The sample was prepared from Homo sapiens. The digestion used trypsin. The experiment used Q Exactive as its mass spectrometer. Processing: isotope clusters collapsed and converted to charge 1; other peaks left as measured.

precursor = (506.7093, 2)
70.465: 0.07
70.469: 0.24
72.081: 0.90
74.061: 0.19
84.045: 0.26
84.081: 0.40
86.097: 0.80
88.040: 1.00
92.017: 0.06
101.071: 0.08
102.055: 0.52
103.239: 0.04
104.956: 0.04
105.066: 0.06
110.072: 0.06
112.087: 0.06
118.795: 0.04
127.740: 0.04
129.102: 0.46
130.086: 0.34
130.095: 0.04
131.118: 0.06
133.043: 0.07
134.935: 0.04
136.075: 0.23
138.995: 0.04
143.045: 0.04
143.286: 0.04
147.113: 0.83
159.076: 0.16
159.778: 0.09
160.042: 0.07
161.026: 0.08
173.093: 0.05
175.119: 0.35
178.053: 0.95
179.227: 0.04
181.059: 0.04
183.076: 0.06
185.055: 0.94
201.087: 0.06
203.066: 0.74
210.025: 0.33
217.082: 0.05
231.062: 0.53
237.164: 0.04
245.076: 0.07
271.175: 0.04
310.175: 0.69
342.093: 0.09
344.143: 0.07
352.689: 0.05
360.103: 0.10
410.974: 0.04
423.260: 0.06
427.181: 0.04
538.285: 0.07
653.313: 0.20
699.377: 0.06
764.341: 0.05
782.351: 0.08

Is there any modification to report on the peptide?
Modifications to report: none.

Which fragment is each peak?
| m/z | ion |
|---|---|
| 84.05 | imm E-H2O |
| 84.08 | imm K-NH3 |
| 86.10 | imm L/I |
| 88.04 | a1+ |
| 102.06 | imm E |
| 129.10 | y1-H2O+ |
| 130.09 | y1-NH3+ |
| 136.08 | imm Y |
| 147.11 | y1+ |
| 203.07 | a2+ |
| 217.08 | int(DE-CO) |
| 231.06 | b2+ |
| 245.08 | int(DE) |
| 310.18 | y2+ |
| 342.09 | b3-H2O+ |
| 344.14 | int(DDI) |
| 360.10 | b3+ |
| 423.26 | y3+ |
| 538.29 | y4+ |
| 653.31 | y5+ |
| 764.34 | y6-H2O+ |
| 782.35 | y6+ |

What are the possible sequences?
DDEDDIYK
Probability correct: 99%
Other contenders: -

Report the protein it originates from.
Secretogranin-2 (SCG2, P13521), residues 228 to 235.

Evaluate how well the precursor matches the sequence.
m/z (calc) = 506.7089; error = +0.8 ppm.

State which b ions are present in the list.
b2 and b3.

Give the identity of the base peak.
m/z 88.040 = a1+; the first residue (D), charge 1+, minus CO.